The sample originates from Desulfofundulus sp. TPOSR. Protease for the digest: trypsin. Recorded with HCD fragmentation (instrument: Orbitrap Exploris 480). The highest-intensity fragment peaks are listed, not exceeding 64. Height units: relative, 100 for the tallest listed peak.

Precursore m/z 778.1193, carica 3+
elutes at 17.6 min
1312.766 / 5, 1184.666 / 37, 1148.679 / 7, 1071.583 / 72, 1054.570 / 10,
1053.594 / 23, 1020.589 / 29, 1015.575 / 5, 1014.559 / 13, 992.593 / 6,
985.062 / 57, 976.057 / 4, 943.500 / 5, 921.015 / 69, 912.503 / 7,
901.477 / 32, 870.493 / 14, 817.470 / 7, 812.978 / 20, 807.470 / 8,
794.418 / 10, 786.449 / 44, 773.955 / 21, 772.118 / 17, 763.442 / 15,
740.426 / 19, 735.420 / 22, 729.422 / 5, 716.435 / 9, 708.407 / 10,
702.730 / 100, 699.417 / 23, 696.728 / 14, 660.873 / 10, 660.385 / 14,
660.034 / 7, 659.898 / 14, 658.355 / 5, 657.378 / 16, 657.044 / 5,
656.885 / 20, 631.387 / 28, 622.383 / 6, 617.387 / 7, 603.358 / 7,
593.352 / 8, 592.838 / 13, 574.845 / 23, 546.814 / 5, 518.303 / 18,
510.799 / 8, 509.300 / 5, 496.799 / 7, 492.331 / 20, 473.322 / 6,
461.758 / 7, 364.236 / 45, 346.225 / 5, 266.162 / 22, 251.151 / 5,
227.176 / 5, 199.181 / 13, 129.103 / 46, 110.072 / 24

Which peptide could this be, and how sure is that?
ILHKTDVGGVKIGLDSPEAVRK (near certain, 99%)

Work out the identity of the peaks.
110.072  H immonium
129.103  y1-H2O
199.181  a2
227.176  b2
251.151  LH internal
266.162  HK internal
346.225  b3-H2O
364.236  b3
473.322  y4
492.331  b4
510.799  b10++
574.845  b11++
592.838  y11++
622.383  b12-H2O++
631.387  b12++
656.885  y12++
657.044  y19+++
659.898  b13++
699.417  y6
702.730  y20+++
708.407  b6
716.435  b14++
740.426  y21+++
763.442  y15++
772.118  precursor-H2O+++
773.955  b15++
786.449  y7
807.470  b7
812.978  y16++
817.470  b16++
870.493  y17++
901.477  y8
912.503  y18-NH3++
921.015  y18++
976.057  y19-H2O++
985.062  y19++
992.593  a10
1014.559  y9
1015.575  b20++
1020.589  b10
1053.594  y20++
1071.583  y10
1148.679  b11
1184.666  y11
1312.766  y12